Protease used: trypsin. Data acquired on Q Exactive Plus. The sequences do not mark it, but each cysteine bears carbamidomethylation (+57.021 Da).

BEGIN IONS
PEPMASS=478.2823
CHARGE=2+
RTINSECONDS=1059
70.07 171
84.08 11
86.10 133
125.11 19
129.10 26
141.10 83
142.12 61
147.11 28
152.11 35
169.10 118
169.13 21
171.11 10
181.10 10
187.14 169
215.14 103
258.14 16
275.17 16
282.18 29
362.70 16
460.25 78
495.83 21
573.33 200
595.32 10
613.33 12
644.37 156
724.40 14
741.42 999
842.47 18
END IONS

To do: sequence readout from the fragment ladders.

Precursor: m/z 478.2823; charge: 2+; neutral mass: 954.550 Da.

y series, C-terminal end first, starting from the mass of water plus a proton (19.018):
y1 147.11: +128.09 = K
y2 275.17: +128.06 = Q
y4 460.25: +185.08 = a gap consistent with A + N, or G + Q
y5 573.33: +113.08 = L/I
y6 644.37: +71.04 = A
y7 741.42: +97.05 = P
y8 842.47: +101.05 = T
Remaining mass between the last y ion and MH+: 113.09 = L/I

Sequence with mass gaps: LTPAL[185.08]QK. Mass does not tell L from I, so L stands for either.

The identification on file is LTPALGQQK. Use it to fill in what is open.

Gap 185.08 -> GQ (185.080)
Total: 954.550 Da calculated, 954.550 Da from the precursor.

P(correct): 99%
Identified fragments:
mz,ion
147.11,y1
275.17,y2
460.25,y4
573.33,y5
644.37,y6
741.42,y7
842.47,y8
215.14,b2
129.10,y1-H2O
258.14,y2-NH3
724.40,y7-NH3
362.70,y7-NH3^2
187.14,a2
141.10,internal-PA-CO
169.10,internal-PA
171.11,internal-LG
282.18,internal-PAL
595.32,internal-PALGQQ
70.07,immonium P
84.08,immonium K-NH3
86.10,immonium L/I